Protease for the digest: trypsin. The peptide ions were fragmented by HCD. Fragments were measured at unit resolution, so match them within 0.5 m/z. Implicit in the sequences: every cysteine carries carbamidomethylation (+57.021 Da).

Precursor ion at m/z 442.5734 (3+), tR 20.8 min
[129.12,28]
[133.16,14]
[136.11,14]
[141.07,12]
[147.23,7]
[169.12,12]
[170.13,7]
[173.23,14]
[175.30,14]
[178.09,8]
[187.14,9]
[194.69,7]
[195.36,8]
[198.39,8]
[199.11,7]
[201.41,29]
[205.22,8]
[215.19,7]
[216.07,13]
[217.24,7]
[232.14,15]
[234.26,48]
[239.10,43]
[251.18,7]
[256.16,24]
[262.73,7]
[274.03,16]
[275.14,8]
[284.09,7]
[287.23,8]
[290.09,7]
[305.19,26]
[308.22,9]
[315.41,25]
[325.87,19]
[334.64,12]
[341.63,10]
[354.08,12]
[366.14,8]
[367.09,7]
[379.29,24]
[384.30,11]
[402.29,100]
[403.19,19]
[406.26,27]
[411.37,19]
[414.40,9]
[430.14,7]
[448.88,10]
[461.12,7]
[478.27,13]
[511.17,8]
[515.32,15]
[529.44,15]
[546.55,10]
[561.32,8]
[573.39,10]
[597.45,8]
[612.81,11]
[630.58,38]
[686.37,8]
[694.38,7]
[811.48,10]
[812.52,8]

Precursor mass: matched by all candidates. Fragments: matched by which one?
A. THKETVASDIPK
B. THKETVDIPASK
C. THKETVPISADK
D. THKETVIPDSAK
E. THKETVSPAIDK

Option B, THKETVDIPASK.

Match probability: 99%
Ion assignments:
mz,ion
402.29,y4
234.26,y2
239.10,b2
129.12,y1-H2O
406.26,b7++
305.19,y3
403.19,y4 13C
515.32,y5
478.27,b4-H2O
384.30,y4-H2O
612.81,y11++
811.48,b7
287.23,y3-H2O
597.45,b5
147.23,y1